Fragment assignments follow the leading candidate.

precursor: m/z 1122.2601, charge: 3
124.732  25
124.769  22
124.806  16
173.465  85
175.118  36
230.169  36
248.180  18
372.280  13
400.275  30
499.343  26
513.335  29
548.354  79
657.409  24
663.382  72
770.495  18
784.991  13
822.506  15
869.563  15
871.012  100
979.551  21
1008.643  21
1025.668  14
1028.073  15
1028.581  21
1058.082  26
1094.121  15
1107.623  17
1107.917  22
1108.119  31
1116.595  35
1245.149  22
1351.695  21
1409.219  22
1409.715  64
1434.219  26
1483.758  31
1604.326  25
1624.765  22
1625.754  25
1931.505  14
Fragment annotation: y1 175.118, intact tag 230.169, a2 372.280, b2 400.275, b3 499.343, b8(2+) 513.335, y4 548.354, b5 657.409, y5 663.382, b6 770.495, b13(2+) 784.991, b7 869.563, b15(2+) 871.012, b8-NH3 1008.643, b8 1025.668, b19(2+) 1058.082, b20(2+) 1107.623, b20(2+) M+1 1108.119, precursor-NH3(3+) 1116.595, b24(2+) 1351.695, b25(2+) 1409.219, b25(2+) M+1 1409.715, y14 1624.765, y14 M+1 1625.754
Rank 1: [+229.1629]-GLVASIVRPGYILGDSETGVC[+57.0215]NVDDFLIR, 90%
Molecular formula: C146[13C]4H243N38[15N]O46S; Calculated mass: 3363.7700 Da; Backbone bonds with an ion: 13 of 28; Protein: Alpha-aminoadipate reductase (CTHT_0055440, G0SC05); Protein positions: 949-977; Organism: Chaetomium thermophilum

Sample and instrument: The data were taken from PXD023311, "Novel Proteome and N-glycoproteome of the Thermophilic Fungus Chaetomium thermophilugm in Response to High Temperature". The sample comes from Thermochaetoides thermophila. Experimental condition: strain: CGMCC 3.17990; material: mycelium; medium: CCM medium; time: 3 days growth; temperature: 30, 50 and 55 °C mixed in one TMT set; fraction: 14. Enzymatic digestion was performed using trypsin. How were the spectra acquired? On Q Exactive Plus, using HCD.